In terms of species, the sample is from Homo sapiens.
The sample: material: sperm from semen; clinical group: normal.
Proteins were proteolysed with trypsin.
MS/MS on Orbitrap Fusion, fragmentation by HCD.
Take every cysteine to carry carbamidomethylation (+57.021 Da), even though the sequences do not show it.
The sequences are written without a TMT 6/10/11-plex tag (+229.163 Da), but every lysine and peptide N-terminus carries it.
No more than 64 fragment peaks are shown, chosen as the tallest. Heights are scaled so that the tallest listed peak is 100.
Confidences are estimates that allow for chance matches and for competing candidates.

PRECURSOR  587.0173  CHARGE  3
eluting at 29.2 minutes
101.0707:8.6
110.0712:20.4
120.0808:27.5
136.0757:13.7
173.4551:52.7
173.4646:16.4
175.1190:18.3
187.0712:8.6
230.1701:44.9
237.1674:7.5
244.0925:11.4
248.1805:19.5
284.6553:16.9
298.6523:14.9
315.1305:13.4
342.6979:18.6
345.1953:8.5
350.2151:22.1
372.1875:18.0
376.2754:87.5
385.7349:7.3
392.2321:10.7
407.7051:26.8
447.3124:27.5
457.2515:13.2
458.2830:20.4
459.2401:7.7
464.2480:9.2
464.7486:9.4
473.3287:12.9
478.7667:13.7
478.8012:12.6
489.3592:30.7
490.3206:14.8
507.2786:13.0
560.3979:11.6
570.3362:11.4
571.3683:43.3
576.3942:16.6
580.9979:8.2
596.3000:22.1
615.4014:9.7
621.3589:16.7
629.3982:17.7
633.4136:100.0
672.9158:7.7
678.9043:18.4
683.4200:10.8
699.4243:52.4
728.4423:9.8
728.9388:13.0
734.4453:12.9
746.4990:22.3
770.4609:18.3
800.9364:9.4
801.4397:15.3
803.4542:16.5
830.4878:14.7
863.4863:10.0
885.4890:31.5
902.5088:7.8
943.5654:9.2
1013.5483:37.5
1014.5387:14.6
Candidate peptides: {"DLLQADQLGSLK": "99%"}
Formula: C72[13C]8H137N17[15N]2O24
Precursor error: +0.4 ppm
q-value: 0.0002
Organism: Homo sapiens
Measured neutral mass: 1758.030 Da
Order not fixed by the main ion series: none
Interpreted peaks: 376.2754 -> y1 +K, 489.3592 -> y2 +L, 576.3942 -> y3 +S, 633.4136 -> y4 +G, 746.4990 -> y5 +L, 345.1953 -> b1 +D, 458.2830 -> b2 +L, 571.3683 -> b3 +L, 699.4243 -> b4 +Q, 770.4609 -> b5 +A, 885.4890 -> b6 +D, 1013.5483 -> b7 +Q, 615.4014 -> y4-H2O, 315.1305 -> internal QAD, 101.0707 -> Q immonium, 230.1701 -> intact tag
Likely also present: DNHFAIFIIPQGR (3+, m/z 586.33): 175.1190 -> y1, 457.2515 -> y4, 459.2401 -> b2, 570.3362 -> y5, 596.3000 -> b3, 683.4200 -> y6, 830.4878 -> y7